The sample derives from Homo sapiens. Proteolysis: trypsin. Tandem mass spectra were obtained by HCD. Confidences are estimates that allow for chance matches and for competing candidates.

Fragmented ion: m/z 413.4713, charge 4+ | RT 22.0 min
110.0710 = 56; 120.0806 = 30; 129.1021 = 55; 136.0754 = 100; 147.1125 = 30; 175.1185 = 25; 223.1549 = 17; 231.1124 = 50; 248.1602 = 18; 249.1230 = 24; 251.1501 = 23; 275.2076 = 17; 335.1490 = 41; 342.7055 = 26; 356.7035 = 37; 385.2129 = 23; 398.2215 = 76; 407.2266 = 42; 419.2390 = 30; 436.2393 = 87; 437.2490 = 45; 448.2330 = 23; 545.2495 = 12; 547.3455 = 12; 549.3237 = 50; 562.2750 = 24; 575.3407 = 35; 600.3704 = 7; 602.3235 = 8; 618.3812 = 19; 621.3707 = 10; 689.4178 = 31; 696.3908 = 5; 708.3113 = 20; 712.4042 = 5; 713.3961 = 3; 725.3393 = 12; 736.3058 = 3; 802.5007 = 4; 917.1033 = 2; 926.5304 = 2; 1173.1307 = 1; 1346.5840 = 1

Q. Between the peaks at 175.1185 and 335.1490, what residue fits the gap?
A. The gap amounts to 160.0305; the matching residue is cysteine (C) with carbamidomethylation at residue mass 160.0306.

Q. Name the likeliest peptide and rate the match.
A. RAPHLHTLYNIC(+57.02)R
Probability: 99%

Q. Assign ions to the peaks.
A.
| m/z | ion |
|---|---|
| 110.07 | immonium H |
| 136.08 | immonium Y |
| 175.12 | y1 |
| 223.15 | HL-CO internal |
| 251.15 | HL internal |
| 335.15 | y2 |
| 356.70 | b6²⁺ |
| 398.22 | b7-H2O²⁺ |
| 407.23 | b7²⁺ |
| 419.24 | APHL internal |
| 448.23 | y3 |
| 545.25 | y4-NH3 |
| 547.35 | a5 |
| 562.28 | y4 |
| 575.34 | b5 |
| 602.32 | b10²⁺ |
| 708.31 | y5-NH3 |
| 712.40 | b6 |
| 725.34 | y5 |
| 926.53 | b8 |